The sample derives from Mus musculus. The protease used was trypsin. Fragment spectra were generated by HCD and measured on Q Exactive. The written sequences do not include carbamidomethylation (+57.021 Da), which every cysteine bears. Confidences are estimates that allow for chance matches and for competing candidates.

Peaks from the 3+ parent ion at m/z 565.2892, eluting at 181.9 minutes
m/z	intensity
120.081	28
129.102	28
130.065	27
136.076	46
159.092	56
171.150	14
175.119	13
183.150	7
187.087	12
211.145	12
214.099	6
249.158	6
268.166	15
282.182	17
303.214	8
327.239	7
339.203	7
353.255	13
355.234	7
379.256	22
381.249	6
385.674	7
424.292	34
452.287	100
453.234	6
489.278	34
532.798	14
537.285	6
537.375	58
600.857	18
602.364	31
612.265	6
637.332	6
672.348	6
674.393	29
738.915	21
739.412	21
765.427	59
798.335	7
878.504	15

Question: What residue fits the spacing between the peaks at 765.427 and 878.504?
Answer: The difference is 113.077, which corresponds to leucine or isoleucine (L/I), residue mass 113.084.

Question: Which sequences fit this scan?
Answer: QEWWWLYIADRK, very strong

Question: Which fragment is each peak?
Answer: 303.214 [y2 +RK], 489.278 [y4 +AD], 602.364 [y5 +I], 765.427 [y6 +Y], 878.504 [y7 +L], 532.798 [y8 2+ +W], 129.102 [y1-H2O], 798.335 [b5-H2O], 136.076 [imm. Y], 159.092 [imm. W]

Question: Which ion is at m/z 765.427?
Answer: Ion: y6. m/z: 765.427. Corresponds to the last 6 residues (YIADRK), charge 1+.

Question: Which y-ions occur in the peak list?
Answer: y2, y4, y5, y6, y7 and y8.

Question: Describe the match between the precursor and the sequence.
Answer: The computed m/z is 565.2877; the error is therefore +2.7 ppm.

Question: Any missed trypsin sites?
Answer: Number missed: 1, directly after R11.